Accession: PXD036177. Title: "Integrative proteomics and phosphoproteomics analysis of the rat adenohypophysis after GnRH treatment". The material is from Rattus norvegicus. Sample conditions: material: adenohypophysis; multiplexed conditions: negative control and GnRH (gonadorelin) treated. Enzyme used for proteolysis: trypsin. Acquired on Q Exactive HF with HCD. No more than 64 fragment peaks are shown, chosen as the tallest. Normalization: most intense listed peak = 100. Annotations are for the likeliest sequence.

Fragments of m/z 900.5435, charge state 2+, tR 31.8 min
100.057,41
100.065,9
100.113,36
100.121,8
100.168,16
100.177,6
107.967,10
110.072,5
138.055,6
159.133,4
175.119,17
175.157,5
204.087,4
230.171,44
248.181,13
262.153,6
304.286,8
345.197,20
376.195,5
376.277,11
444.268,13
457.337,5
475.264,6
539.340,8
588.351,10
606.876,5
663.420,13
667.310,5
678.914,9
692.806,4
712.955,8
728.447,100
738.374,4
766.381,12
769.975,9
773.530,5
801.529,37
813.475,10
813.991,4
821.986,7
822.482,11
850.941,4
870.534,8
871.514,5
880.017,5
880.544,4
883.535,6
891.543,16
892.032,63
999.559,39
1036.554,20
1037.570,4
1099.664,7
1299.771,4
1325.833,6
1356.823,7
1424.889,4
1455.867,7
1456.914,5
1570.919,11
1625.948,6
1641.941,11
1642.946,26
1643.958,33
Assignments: y1+ at 175.119, intact tag at 230.171, y2+ at 262.153, b1+ at 345.197, y3+ at 376.195, b2+ at 444.268, int. VK(+229.16) at 457.337, y4+ at 475.264, y5+ at 588.351, b7++ at 606.876, b8++ at 663.420, y10++ at 678.914, b9++ at 712.955, y11++ at 728.447, b10++ at 769.975, a3+ at 773.530, b3+ at 801.529, b11++ at 813.475, precursor-H2O++ at 891.543, precursor-NH3++ at 892.032, y9+ at 999.559, b6+ at 1099.664, b8+ at 1325.833, y10+ at 1356.823, b9+ at 1424.889, y11+ at 1455.867, b11+ at 1625.948
Possible sequences:
#1 (+229.16)-DVK(+229.16)PSNILVNSR (confidence 99%)
Modified residues: a TMT 6/10/11-plex tag on the N-terminus and a TMT 6/10/11-plex tag on K3; Calculated mass: 1799.0671 Da; Bond coverage: 9 of 11; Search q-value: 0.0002; Stretches of unproven order: P4-N6